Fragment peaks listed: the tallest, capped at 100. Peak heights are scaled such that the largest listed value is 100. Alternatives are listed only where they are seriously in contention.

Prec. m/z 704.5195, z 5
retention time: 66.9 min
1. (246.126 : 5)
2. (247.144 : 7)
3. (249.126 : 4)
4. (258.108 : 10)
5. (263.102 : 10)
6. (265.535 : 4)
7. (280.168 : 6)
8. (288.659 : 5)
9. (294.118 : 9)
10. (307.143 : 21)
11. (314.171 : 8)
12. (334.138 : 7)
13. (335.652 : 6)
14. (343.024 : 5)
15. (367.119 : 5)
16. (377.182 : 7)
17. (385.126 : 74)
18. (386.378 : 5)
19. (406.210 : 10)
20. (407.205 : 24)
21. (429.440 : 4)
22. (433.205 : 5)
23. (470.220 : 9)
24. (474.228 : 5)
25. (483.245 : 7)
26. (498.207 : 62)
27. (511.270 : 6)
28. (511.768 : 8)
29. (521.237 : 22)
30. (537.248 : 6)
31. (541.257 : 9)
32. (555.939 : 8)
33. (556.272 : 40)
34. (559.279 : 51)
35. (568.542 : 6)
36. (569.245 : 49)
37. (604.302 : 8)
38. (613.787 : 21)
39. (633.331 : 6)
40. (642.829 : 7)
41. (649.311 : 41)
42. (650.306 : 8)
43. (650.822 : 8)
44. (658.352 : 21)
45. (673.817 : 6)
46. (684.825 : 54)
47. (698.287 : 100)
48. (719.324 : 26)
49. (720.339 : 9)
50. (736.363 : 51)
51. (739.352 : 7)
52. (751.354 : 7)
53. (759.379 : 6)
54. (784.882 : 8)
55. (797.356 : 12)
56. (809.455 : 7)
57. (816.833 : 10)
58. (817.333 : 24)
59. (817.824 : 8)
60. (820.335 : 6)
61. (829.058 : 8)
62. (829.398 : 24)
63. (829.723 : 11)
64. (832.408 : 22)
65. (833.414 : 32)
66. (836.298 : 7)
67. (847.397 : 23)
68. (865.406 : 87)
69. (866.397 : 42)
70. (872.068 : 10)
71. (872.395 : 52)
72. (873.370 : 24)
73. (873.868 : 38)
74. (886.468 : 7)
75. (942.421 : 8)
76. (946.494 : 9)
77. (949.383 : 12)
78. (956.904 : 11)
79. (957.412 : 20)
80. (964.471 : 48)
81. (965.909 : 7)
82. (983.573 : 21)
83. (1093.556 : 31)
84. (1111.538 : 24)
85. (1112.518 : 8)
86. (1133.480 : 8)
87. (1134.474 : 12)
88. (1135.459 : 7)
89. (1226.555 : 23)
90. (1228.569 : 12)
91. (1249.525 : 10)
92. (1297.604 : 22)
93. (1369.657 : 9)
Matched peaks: y2 +C(cam)K at 307.143, y3 +V at 406.210, y4 +D at 521.237, y6 +SK at 736.363, y6³⁺ at 246.126, y7 +E at 865.406, y7²⁺ at 433.205, y8 +V at 964.471, y9 +F at 1111.538, y9²⁺ at 556.272, y10 +D at 1226.555, y10²⁺ at 613.787, y11 +A at 1297.604, y11²⁺ at 649.311, y12²⁺ +A at 684.825, y14²⁺ +SL at 784.882, y15²⁺ +P at 833.414, y15³⁺ at 555.939, y7-H2O at 847.397, y8-NH3²⁺ at 474.228, AAD internal at 258.108, IAE internal at 314.171, ADF internal at 334.138
Suggested sequence: (ac)-SHC(cam)IAEVENDEMPADLPSLAADFVESKDVC(cam)K - 90%
Modified residues: acetylation on the N-terminus, carbamidomethylation on C3 and carbamidomethylation on C30; Molecular formula: C148H232N38O55S3; Monoisotopic mass: 3517.5687 Da; Explained intensity: 34%; Backbone bonds with an ion: 12 of 30; Protein: Albumin (ALB, P02768); Location: 311-341; Protein's organism: Homo sapiens; Residues the ladder does not order: S1-L16, S18-L19, S26-K27, C30-K31

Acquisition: The sample was taken from Homo sapiens. Conditions of this sample: material: urine; method: MStern blot, Q Exactive, 75 min gradient, DDA. The proteins underwent trypsin digestion. Fragment ions were generated by HCD.